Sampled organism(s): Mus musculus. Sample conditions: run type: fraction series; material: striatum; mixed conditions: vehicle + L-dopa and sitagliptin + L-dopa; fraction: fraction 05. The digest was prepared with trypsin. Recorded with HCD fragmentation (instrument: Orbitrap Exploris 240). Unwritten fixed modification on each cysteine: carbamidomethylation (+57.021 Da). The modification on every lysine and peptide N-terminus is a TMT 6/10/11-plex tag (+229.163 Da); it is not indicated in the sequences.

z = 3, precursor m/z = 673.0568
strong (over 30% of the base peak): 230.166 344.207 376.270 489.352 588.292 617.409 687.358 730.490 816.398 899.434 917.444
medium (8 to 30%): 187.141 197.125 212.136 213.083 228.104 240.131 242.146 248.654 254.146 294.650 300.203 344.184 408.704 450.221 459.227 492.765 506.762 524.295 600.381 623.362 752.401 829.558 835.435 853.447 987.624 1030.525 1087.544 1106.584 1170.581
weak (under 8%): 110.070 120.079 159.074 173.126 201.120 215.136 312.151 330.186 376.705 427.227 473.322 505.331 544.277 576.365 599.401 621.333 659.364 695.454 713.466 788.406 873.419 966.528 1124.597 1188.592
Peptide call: NPM[Oxidation]VETLGTVLQLK
Chance of being right: 0.99
Mods: oxidation on M3 | Chemical formula: C84[13C]8H159N19[15N]2O26S | Mass error: -10.4 ppm | Explained intensity: 75% | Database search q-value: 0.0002 | Protein: Tyrosine-protein phosphatase non-receptor type 11 (Ptpn11, P35235) | Protein positions: 200-213 | Species: Mus musculus | Neutral mass: 2016.149 Da | Order not shown by the fragments: P2-M3
Annotated peaks:
159.074,int. GT
173.126,int. TV-CO
187.141,int. TL-CO
197.125,int. TL-H2O
201.120,int. TV
215.136,int. TL
230.166,whole tag
242.146,int. LQ
344.207,b1
376.270,y1
489.352,y2
524.295,b3-CH4SO
588.292,b3
599.401,y3-H2O
600.381,y3-NH3
617.409,y3
623.362,b4-CH4SO
659.364,a4
687.358,b4
713.466,y4-NH3
730.490,y4
752.401,b5-CH4SO
788.406,a5
816.398,b5
829.558,y5
853.447,b6-CH4SO
899.434,b6-H2O
917.444,b6
966.528,b7-CH4SO
987.624,y7
1030.525,b7
1087.544,b8
1124.597,b9-CH4SO
1170.581,b9-H2O
1188.592,b9